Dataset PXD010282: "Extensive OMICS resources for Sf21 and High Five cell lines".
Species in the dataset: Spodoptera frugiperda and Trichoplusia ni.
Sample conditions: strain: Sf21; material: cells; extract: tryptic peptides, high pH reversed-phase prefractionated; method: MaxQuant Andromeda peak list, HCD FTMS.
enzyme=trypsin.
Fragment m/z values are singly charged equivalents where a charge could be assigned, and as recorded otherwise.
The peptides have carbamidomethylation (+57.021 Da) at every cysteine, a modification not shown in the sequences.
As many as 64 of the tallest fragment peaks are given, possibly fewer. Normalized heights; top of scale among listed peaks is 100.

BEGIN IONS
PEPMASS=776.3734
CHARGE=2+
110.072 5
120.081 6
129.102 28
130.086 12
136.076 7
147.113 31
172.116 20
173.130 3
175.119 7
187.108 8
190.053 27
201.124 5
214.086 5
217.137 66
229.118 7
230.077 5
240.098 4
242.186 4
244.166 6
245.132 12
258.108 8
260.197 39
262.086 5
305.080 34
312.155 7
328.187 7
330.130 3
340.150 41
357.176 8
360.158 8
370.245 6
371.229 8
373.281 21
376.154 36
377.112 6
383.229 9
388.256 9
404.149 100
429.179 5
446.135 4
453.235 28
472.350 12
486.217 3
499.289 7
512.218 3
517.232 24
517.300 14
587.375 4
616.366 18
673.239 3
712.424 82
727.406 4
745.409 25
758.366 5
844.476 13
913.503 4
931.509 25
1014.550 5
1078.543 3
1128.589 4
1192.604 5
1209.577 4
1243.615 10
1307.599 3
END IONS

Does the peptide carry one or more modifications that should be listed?
Yes, it is modified: oxidation on M5.

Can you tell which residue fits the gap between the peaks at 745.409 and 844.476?
Between the peaks lies a gap of 99.067, matching valine (V), for which the residue mass is 99.068.

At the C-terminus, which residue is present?
Residue: lysine (K).

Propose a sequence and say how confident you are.
MLDNM(ox)SVEVEQIK - 0.99

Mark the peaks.
y1-H2O: 129.102
y1-NH3: 130.086
y1: 147.113
a2: 217.137
y2-H2O: 242.186
b2: 245.132
y2: 260.197
internal VEV: 328.187
internal VEQ: 357.176
b3: 360.158
y3-H2O: 370.245
y3-NH3: 371.229
internal DNM(ox): 377.112
y3: 388.256
internal EVEQ: 486.217
y4-H2O: 499.289
y4: 517.300
y5: 616.366
y6: 745.409
y7: 844.476
y8-H2O: 913.503
y8: 931.509
y9-CH4SO: 1014.550
y9: 1078.543
y10-CH4SO: 1128.589
y11-CH4SO: 1243.615

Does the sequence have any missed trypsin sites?
Zero.

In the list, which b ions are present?
b2 and b3.

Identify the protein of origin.
CCR4-NOT transcription complex subunit 3 (SFRICE_008479, A0A2H1VQZ7, Spodoptera frugiperda), residues 188 to 200; number of other genes with the same peptide: 1.